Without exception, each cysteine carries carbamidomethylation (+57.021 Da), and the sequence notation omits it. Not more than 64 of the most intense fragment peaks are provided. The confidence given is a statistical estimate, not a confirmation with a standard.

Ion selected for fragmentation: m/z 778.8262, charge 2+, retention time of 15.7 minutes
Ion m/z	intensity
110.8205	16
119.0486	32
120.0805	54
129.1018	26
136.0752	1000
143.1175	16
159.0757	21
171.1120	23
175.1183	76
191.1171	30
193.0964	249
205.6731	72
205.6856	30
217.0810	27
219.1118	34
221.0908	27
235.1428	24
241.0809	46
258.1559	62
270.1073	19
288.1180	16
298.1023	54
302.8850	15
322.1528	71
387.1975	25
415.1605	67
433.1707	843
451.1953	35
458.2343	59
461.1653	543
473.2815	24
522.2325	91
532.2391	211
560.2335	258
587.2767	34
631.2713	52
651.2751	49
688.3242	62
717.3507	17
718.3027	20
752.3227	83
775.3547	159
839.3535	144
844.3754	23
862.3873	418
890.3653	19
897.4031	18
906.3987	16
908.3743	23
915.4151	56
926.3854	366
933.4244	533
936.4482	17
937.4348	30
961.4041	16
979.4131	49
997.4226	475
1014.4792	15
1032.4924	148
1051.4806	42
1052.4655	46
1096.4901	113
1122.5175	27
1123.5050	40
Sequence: [Gln->pyro-Glu]-QEGYVASSTEAEM[Oxidation]R
P(correct): 99%
Mods: cyclisation to pyroglutamate on the N-terminus and oxidation on M13 | Calculated mass: 1555.6461 Da | Error: -5.3 ppm | Matched intensity: 88% | Backbone bonds with an ion: 12 of 13 | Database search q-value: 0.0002 | Protein match: Titin (Ttn, A2ASS6) | Position in protein: 346-359 | Species: Mus musculus | Observed mass: 1555.638 Da
Fragment assignments: 175.1183 y1+ | 322.1528 y2+ | 451.1953 y3+ | 522.2325 y4+ | 651.2751 y5+ | 752.3227 y6+ | 839.3535 y7+ | 926.3854 y8+ | 997.4226 y9+ | 1096.4901 y10+ | 241.0809 b2+ | 298.1023 b3+ | 461.1653 b4+ | 560.2335 b5+ | 631.2713 b6+ | 718.3027 b7+ | 258.1559 y2-CH4SO+ | 387.1975 y3-CH4SO+ | 458.2343 y4-CH4SO+ | 587.2767 y5-CH4SO+ | 688.3242 y6-CH4SO+ | 775.3547 y7-CH4SO+ | 862.3873 y8-CH4SO+ | 908.3743 y8-H2O+ | 933.4244 y9-CH4SO+ | 979.4131 y9-H2O+ | 1032.4924 y10-CH4SO+ | 270.1073 a3+ | 433.1707 a4+ | 532.2391 a5+ | 143.1175 internal-VA-CO | 159.0757 internal-AS | 171.1120 internal-VA | 193.0964 internal-GY-CO | 221.0908 internal-GY | 136.0752 imm. Y

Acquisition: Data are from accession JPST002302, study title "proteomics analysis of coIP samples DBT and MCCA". Sample species: Mus musculus. The proteins had been digested by trypsin. Note that the data were acquired on Q Exactive with HCD fragmentation.